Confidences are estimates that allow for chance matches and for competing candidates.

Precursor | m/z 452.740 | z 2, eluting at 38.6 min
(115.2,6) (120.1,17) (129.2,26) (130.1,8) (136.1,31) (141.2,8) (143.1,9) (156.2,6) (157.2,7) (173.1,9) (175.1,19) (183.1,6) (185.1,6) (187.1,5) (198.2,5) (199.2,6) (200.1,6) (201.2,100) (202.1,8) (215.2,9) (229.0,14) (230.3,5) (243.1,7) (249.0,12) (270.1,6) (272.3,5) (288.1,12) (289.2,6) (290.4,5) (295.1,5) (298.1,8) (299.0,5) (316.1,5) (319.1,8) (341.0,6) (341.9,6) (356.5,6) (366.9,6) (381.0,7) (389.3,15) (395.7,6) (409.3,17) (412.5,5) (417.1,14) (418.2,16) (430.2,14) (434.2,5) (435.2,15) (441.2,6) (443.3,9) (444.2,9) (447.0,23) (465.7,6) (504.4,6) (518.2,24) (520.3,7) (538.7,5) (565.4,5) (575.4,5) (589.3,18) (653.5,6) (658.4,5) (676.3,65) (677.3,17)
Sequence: DLSAETLR (almost certain, 99%)
Mods: none; Chemical formula: C37H65N11O15; Theoretical neutral mass: 903.4662 Da
Peak assignments:
175.1  y1
201.2  a2
229.0  b2
288.1  y2 or a3
298.1  b3-H2O
316.1  b3
389.3  y3
518.2  y4
589.3  y5
658.4  y6-H2O
676.3  y6
677.3  y6 13C

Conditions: Sample source (organism): Methylorubrum extorquens PA1. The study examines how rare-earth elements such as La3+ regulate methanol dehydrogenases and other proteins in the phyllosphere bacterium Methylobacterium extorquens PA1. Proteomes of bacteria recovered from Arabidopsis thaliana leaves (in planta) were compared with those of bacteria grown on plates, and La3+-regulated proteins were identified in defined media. Conditions of this sample: strain: PA1; material: bacterial cells; setting: in planta (Arabidopsis thaliana phyllosphere). The proteins had been digested by trypsin. Mass spectrometer Orbitrap Fusion, fragmentation HCD. Fragment m/z values are accurate only to about 0.5.